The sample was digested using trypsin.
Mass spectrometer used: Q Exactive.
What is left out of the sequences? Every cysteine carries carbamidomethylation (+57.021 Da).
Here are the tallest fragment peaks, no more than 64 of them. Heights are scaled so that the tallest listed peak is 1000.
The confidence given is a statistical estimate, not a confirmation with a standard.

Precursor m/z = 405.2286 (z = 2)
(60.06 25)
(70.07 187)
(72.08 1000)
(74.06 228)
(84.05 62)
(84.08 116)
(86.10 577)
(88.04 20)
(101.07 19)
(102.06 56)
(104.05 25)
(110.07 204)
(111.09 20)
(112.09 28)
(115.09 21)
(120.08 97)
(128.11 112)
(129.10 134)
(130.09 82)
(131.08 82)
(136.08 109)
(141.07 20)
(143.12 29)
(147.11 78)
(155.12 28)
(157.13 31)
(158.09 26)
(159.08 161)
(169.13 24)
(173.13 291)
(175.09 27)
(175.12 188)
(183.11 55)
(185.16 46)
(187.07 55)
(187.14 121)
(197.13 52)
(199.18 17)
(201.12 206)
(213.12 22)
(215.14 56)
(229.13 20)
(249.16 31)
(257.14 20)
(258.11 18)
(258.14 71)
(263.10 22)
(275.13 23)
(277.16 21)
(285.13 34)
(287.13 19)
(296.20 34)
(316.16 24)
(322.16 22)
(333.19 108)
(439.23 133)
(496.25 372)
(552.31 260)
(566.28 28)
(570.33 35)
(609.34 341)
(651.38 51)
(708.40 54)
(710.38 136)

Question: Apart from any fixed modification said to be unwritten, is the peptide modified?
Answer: Modifications to report: none.

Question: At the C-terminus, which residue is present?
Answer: Arginine (R).

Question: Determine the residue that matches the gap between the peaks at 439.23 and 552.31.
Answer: The residue mass of leucine or isoleucine (L/I) is 113.08, which matches the gap of 113.08.

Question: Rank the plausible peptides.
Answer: TGVITYR, probability 0.90

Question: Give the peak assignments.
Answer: {"72.08": "immonium V", "74.06": "a1", "86.10": "immonium L/I", "112.09": "immonium R-NH3", "131.08": "a2", "136.08": "immonium Y", "141.07": "b2-H2O", "158.09": "y1-NH3", "159.08": "b2", "175.12": "y1", "187.14": "int. IT-CO", "197.13": "int. IT-H2O", "215.14": "int. IT", "258.14": "b3", "439.23": "y3", "552.31": "y4", "651.38": "y5", "708.40": "y6"}
Looks chimeric with: VTIYSAR, charge 2, m/z 405.23; its peaks: b2 201.12, y3 333.19, y4 496.25, y5 609.34, y6 710.38